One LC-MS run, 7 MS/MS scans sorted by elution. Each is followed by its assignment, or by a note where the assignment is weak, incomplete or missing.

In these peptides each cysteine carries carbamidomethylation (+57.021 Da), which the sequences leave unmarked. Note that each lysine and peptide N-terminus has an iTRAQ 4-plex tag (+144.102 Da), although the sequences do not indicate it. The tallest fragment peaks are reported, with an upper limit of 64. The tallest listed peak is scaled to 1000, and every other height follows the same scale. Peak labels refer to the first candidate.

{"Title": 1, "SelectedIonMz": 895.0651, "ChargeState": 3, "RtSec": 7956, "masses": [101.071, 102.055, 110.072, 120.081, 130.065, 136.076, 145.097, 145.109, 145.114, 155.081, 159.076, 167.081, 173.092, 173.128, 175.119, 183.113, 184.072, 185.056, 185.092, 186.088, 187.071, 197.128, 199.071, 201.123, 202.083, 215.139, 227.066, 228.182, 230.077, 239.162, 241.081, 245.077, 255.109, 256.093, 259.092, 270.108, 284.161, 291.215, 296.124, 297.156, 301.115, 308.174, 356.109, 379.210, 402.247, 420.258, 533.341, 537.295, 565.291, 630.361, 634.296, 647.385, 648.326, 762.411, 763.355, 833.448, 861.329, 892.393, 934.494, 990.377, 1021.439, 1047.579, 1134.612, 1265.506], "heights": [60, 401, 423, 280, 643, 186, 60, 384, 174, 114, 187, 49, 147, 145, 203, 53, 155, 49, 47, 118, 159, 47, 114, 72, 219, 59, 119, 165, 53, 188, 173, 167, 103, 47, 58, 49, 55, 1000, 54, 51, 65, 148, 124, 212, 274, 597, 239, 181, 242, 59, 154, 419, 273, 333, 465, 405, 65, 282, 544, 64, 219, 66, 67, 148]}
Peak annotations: 291.215 (y1), 420.258 (y2), 533.341 (y3), 647.385 (y4), 762.411 (y5), 833.448 (y6), 934.494 (y7), 1047.579 (y8), 1134.612 (y9), 308.174 (b1), 379.210 (b2), 565.291 (b3), 861.329 (b5), 990.377 (b6), 402.247 (y2-H2O), 630.361 (y4-NH3), 648.326 (b4-H3PO4), 763.355 (b5-H3PO4), 892.393 (b6-H3PO4), 1021.439 (b7-H3PO4), 1265.506 (b9-H3PO4), 537.295 (a3), 145.097 (internal TA-CO), 155.081 (internal TA-H2O), 159.076 (internal DA-CO), 173.092 (internal TA), 173.128 (internal SL-CO), 183.113 (internal SL-H2O), 184.072 (internal NS-H2O), 186.088 (internal AN), 187.071 (internal DA), 197.128 (internal LT-H2O), 201.123 (internal SL), 202.083 (internal NS), 215.139 (internal LT), 227.066 (internal DE-H2O), 230.077 (internal DN), 241.081 (internal EE-H2O), 245.077 (internal DE), 259.092 (internal EE), 301.115 (internal DAN), 102.055 (E immonium), 136.076 (Y immonium), 145.109 (cleaved tag)
Best match: YAWT[Phospho]DEEEDANSLTADNLEK selected as M+1
Chance of being right: 0.95
Other contenders: -

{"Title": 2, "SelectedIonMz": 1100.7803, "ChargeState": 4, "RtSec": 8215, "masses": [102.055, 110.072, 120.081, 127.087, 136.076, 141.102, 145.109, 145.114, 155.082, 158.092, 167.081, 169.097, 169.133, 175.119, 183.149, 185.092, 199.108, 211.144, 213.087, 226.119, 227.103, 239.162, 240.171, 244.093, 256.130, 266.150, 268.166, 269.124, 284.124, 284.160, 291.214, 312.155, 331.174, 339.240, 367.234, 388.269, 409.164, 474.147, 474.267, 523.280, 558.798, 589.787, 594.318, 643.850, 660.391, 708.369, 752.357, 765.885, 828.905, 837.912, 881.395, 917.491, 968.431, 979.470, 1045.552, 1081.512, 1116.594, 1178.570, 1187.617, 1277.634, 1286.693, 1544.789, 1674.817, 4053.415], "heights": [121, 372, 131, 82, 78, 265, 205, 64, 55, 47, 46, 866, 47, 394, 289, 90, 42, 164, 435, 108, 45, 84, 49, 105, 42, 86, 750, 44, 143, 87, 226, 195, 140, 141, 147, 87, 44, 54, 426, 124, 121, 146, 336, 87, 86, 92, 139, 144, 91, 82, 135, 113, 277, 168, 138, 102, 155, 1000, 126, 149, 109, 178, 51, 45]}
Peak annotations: 175.119 (y1), 474.267 (y4), 752.357 (y6), 881.395 (y7), 968.431 (y8), 1081.512 (y9), 1178.570 (y10), 589.787 (y10++), 1277.634 (y11), 1544.789 (y14), 331.174 (b2), 660.391 (b4), 917.491 (b6), 1045.552 (b7), 523.280 (b7++), 1116.594 (b8), 558.798 (b8++), 1187.617 (b9), 594.318 (b9++), 1286.693 (b10), 643.850 (b10++), 708.369 (b11++), 765.885 (b12++), 1674.817 (b14), 837.912 (b14++), 979.470 (b17++), 158.092 (y1-NH3), 828.905 (b14-H2O++), 127.087 (internal GP-CO), 141.102 (internal PA-CO), 155.082 (internal GP), 169.097 (internal PA), 183.149 (internal PL-CO), 185.092 (internal DP-CO), 211.144 (internal PL), 213.087 (internal DP), 244.093 (internal NE), 268.166 (internal VPA), 284.124 (internal PGE), 312.155 (internal PDV), 367.234 (internal VPAV), 474.147 (internal NEDD), 102.055 (E immonium), 136.076 (Y immonium), 145.109 (cleaved tag)
Best match: ADGKQEQAAVEDSGPGEINEDDPDVPAVVPLSEYDAVER selected as M+1
Chance of being right: 0.85
Other contenders: ADGKQEQAAVEDSGPGEIN[Deamidated]EDDPDVPAVVPLSEYDAVER (0.15)

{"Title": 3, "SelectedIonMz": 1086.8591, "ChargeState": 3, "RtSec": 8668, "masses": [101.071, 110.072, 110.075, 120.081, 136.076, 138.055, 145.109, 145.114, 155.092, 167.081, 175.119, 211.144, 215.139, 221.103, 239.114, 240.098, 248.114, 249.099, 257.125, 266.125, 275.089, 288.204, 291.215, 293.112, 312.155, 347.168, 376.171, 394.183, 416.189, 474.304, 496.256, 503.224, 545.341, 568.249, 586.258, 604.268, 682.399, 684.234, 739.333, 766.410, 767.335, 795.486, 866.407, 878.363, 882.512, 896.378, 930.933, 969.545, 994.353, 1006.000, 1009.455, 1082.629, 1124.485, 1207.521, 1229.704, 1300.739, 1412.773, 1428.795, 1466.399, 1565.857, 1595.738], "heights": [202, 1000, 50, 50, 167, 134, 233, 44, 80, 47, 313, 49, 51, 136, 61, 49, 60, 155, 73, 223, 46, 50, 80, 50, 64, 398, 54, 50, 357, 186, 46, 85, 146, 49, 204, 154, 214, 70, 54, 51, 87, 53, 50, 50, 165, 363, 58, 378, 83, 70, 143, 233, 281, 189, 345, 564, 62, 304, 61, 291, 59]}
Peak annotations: 175.119 (y1), 288.204 (y2), 474.304 (y4), 545.341 (y5), 682.399 (y6), 795.486 (y7), 882.512 (y8), 969.545 (y9), 1082.629 (y10), 1229.704 (y11), 1300.739 (y12), 1428.795 (y13), 1565.857 (y14), 347.168 (b2), 994.353 (b7), 416.189 (b3-H3PO4), 503.224 (b4-H3PO4), 604.268 (b5-H3PO4), 684.234 (b5-H2O), 767.335 (b6-H3PO4), 896.378 (b7-H3PO4), 1009.455 (b8-H3PO4), 1124.485 (b9-H3PO4), 866.407 (b14-H3PO4++), 215.139 (internal TI), 257.125 (internal QQ), 266.125 (internal QH), 293.112 (internal YE), 394.183 (internal QQH), 101.071 (Q immonium), 110.072 (H immonium), 120.081 (F immonium), 136.076 (Y immonium), 145.109 (cleaved tag)
Best match: SDS[Phospho]STYELDTIQQHQAFLSSLHASVLR selected as M+1
Chance of being right: 0.75
Other contenders: SDSS[Phospho]TYELDTIQQHQAFLSSLHASVLR selected as M+1 (0.10); SDSST[Phospho]YELDTIQQHQAFLSSLHASVLR selected as M+1 (0.05)

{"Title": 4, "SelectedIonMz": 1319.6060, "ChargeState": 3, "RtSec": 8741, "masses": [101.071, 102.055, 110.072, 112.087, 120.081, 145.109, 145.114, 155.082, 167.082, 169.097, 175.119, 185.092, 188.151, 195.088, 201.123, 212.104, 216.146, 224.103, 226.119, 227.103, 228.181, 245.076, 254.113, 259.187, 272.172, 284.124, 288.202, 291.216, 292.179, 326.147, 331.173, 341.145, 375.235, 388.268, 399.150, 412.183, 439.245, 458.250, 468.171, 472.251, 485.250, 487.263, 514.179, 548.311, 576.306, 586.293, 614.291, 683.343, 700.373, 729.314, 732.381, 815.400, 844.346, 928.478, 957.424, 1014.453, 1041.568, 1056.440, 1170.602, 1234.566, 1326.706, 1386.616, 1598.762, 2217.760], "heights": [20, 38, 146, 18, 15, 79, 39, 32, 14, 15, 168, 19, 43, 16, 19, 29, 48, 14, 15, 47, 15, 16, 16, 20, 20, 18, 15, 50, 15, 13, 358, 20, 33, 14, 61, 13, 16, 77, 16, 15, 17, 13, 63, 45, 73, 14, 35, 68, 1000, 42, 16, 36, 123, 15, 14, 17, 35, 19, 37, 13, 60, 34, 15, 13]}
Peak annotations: 175.119 (y1), 288.202 (y2), 375.235 (y3), 700.373 (y6), 815.400 (y7), 928.478 (y8), 1041.568 (y9), 1170.602 (y10), 1326.706 (y12), 732.381 (y13++), 216.146 (b1), 331.173 (b2), 485.250 (b4), 614.291 (b5), 729.314 (b6), 844.346 (b7), 957.424 (b8), 1014.453 (b9), 1386.616 (b13), 1598.762 (b15), 472.251 (y4-NH3), 586.293 (y5-NH3), 683.343 (y6-NH3), 188.151 (a1), 155.082 (internal PG), 195.088 (internal HG), 201.123 (internal TV), 212.104 (internal PN), 227.103 (internal EP), 245.076 (internal ED), 284.124 (internal PGE), 326.147 (internal PNN), 341.145 (internal PEN), 399.150 (internal DPGE), 514.179 (internal PGEDD), 102.055 (E immonium), 110.072 (H immonium), 112.087 (R-NH3 immonium), 145.109 (cleaved tag)
Best match: ADPGEDDLGGTVDIVES[Phospho]EPENEHGVELLDPNNSIR selected as M+1
Chance of being right: 0.90
Other contenders: ADPGEDDLGGTVDIVES[Phospho]EPEN[Deamidated]EHGVELLDPNNSIR (0.10)

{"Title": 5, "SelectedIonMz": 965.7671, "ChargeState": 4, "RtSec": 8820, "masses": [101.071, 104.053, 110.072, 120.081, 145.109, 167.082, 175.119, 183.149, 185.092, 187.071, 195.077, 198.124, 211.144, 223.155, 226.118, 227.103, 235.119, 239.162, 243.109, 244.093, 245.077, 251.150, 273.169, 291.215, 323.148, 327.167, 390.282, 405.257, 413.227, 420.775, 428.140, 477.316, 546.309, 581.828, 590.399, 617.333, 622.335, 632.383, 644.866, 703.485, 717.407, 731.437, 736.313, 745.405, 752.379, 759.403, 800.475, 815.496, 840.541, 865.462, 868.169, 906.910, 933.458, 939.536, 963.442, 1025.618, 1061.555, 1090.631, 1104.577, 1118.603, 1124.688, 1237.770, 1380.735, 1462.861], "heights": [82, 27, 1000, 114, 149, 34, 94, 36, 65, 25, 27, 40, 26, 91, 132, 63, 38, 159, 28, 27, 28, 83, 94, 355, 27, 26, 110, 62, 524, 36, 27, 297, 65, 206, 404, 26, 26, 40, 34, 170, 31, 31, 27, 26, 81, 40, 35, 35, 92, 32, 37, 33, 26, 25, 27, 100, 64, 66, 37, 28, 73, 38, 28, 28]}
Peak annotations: 291.215 (y1), 390.282 (y2), 477.316 (y3), 239.162 (y3++), 590.399 (y4), 703.485 (y5), 840.541 (y6), 420.775 (y6++), 1025.618 (y8), 1124.688 (y9), 1237.770 (y10), 731.437 (y12++), 273.169 (b1), 736.313 (b5), 963.442 (b7), 413.227 (b3-H3PO4), 752.379 (b6-H3PO4), 865.462 (b7-H3PO4), 167.082 (internal SP-H2O), 183.149 (internal PL-CO), 185.092 (internal SP), 198.124 (internal PQ-CO), 211.144 (internal PL), 223.155 (internal LH-CO), 226.118 (internal PQ), 235.119 (internal HP), 243.109 (internal QN), 251.150 (internal LH), 323.148 (internal GQH), 101.071 (Q immonium), 104.053 (M immonium), 110.072 (H immonium), 145.109 (cleaved tag)
Best match: QAS[Phospho]PQNLGSSGLLHPQM[Oxidation]SPLLHSLVGQHILSVK selected as M+2
Chance of being right: 0.85
Other contenders: -

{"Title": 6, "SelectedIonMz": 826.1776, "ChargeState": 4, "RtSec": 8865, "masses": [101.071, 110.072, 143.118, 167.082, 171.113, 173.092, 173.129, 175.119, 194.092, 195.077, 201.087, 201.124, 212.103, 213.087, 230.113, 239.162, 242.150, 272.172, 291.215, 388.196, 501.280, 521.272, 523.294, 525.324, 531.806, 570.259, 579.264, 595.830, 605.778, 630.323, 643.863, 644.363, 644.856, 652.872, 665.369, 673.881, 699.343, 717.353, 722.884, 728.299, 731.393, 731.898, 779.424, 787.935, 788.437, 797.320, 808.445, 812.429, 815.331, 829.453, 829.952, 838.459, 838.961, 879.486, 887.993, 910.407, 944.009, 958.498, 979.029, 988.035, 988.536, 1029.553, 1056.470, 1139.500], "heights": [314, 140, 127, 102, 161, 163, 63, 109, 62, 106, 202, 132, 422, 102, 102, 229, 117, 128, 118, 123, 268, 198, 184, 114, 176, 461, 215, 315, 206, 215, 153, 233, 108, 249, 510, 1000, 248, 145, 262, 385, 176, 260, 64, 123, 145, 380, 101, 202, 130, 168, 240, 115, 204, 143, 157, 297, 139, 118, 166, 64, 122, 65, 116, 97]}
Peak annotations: 175.119 (y1), 272.172 (y2), 525.324 (y4), 531.806 (y8++), 673.881 (y11++), 731.393 (y12++), 787.935 (y13++), 838.459 (y14++), 887.993 (y15++), 988.035 (y17++), 728.299 (b5), 815.331 (b6), 1056.470 (b8), 523.294 (y8-NH3++), 665.369 (y11-NH3++), 722.884 (y12-NH3++), 779.424 (y13-NH3++), 829.453 (y14-H2O++), 829.952 (y14-NH3++), 879.486 (y15-NH3++), 944.009 (y16-NH3++), 979.029 (y17-H2O++), 388.196 (b3-H3PO4), 501.280 (b4-H3PO4), 630.323 (b5-H3PO4), 717.353 (b6-H3PO4), 797.320 (b6-H2O), 910.407 (b7-H2O), 958.498 (b8-H3PO4), 1139.500 (b9-H2O), 143.118 (internal AV-CO), 171.113 (internal AV), 173.092 (internal TA), 173.129 (internal SL-CO), 201.087 (internal AE), 201.124 (internal SL), 212.103 (internal QT-H2O), 230.113 (internal QT), 242.150 (internal LQ), 101.071 (Q immonium), 110.072 (H immonium), 731.898 (y12++ 13C), 788.437 (y13++ 13C), 838.961 (y14++ 13C), 988.536 (y17++ 13C)
Best match: S[Phospho]SSLESLQTAVAEVTLN[Deamidated]GNIPFHRPRPR
Chance of being right: 0.90
Other contenders: -

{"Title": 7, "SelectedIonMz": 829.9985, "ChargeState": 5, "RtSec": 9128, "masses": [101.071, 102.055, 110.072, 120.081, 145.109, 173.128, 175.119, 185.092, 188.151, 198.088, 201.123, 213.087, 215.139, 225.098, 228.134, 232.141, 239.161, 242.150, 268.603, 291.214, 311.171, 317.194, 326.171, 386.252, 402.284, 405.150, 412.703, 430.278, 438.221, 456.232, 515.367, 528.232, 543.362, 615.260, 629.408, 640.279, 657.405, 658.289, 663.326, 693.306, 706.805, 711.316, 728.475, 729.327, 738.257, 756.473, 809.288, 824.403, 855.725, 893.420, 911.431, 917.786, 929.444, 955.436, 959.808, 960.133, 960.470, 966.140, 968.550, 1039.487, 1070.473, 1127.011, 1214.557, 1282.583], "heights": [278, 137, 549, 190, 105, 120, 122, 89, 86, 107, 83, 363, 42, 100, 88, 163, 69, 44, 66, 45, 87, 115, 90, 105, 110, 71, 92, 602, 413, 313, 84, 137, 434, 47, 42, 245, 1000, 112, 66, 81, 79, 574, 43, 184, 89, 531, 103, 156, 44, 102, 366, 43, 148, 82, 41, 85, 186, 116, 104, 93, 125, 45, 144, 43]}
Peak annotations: 175.119 (y1), 232.141 (y2), 268.603 (y4++), 738.257 (y6), 809.288 (y7), 405.150 (y7++), 317.194 (b2), 430.278 (b3), 543.362 (b4), 657.405 (b5), 756.473 (b6), 968.550 (b8), 438.221 (y4-H3PO4), 640.279 (y6-H3PO4), 711.316 (y7-H3PO4), 824.403 (y8-H3PO4), 412.703 (y8-H3PO4++), 911.431 (y9-H3PO4), 1039.487 (y10-H3PO4), 1282.583 (y24-H3PO4++), 188.151 (a1), 402.284 (a3), 515.367 (a4), 629.408 (a5), 728.475 (a6), 173.128 (internal LS-CO), 185.092 (internal PD-CO), 201.123 (internal LS), 213.087 (internal PD), 215.139 (internal TL), 225.098 (internal HS), 228.134 (internal LN), 242.150 (internal IQ), 311.171 (internal NVP), 326.171 (internal PDL), 528.232 (internal PDLSD), 615.260 (internal PDLSDS), 101.071 (Q immonium), 102.055 (E immonium), 110.072 (H immonium), 145.109 (cleaved tag)
Best match: ATLLNVPDLSDSIHSANASERDDISEIQSLASDHS[Phospho]GR selected as M+1
Chance of being right: 0.60
Other contenders: ATLLNVPDLSDSIHSANASERDDISEIQSLAS[Phospho]DHSGR selected as M+1 (0.25)

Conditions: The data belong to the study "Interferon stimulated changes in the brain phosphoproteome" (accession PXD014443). Derived from Mus musculus. The study asks how type I interferon (IFN-α) changes protein phosphorylation in the brain. Primary mouse microglia and astrocytes were treated with IFN-α for 0, 5, 15 and 30 min, and cerebella of transgenic GIFN39 mice with brain-targeted IFN-α production were compared with wild-type mice. Conditions were multiplexed with isobaric labels, and peptides were split into phospho-enriched and non-phosphorylated populations with HILIC fractionation. Urea/thiourea lysis, reduction/alkylation, trypsin digestion, 4-plex iTRAQ labelling, phosphopeptide enrichment into single, multi and non-phosphorylated pools, offline HILIC fractionation (10 fractions), DDA on Q Exactive Plus. Sample details: material: primary astrocytes; extract: singly phosphorylated peptides; fraction: 2. Digestion was done with trypsin.